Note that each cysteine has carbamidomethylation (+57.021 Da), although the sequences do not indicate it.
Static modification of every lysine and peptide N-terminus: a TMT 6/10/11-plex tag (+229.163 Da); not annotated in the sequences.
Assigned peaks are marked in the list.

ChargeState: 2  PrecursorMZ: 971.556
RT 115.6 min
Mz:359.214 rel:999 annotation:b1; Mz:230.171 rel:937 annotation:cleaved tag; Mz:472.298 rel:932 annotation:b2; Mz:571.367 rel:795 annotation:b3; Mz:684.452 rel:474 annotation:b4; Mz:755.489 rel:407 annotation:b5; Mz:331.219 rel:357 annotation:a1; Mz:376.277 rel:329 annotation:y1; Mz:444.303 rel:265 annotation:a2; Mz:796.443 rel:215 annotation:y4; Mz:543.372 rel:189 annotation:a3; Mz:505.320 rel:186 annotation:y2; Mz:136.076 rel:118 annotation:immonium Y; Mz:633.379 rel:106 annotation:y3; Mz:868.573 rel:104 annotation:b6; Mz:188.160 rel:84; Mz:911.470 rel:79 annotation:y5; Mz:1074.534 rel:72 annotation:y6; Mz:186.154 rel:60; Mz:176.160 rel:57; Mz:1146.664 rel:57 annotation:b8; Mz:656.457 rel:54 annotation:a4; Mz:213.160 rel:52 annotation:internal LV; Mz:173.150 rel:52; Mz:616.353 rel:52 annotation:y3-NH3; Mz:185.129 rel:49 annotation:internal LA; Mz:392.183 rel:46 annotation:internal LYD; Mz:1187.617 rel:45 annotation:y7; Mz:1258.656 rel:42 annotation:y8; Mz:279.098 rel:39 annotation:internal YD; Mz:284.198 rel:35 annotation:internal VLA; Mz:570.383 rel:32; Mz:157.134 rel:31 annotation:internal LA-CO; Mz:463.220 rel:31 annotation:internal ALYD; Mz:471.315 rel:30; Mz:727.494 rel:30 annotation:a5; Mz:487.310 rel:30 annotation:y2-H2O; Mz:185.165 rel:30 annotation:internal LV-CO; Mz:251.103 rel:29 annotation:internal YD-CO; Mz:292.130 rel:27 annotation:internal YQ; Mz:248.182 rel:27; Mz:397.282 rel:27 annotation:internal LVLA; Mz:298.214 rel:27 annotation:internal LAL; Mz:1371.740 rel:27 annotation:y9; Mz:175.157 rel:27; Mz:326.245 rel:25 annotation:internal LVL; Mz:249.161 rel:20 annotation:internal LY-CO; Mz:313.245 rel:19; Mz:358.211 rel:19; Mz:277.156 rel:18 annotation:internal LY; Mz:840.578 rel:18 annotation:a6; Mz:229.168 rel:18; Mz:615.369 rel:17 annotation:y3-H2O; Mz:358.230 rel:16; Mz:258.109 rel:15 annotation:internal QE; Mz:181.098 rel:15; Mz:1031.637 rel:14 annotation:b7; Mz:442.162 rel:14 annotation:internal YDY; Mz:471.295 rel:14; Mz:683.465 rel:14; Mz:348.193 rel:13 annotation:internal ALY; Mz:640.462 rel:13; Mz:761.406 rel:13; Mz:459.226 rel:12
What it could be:
- ELVLALYDYQEK: 0.99
PTMs: only the fixed ones | Calculated monoisotopic mass: 1941.0865 Da | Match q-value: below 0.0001 | Protein: Spectrin alpha chain, non-erythrocytic 1 (Sptan1, P16546) | Position in protein: 970-981 | Observed mass: 1941.097 Da | Order not fixed by the main ion series: none

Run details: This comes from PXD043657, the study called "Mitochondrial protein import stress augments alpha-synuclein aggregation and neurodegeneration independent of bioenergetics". The origin of the sample is Mus musculus. Digestion protease: trypsin. The mass spectrometer was Orbitrap Fusion Lumos.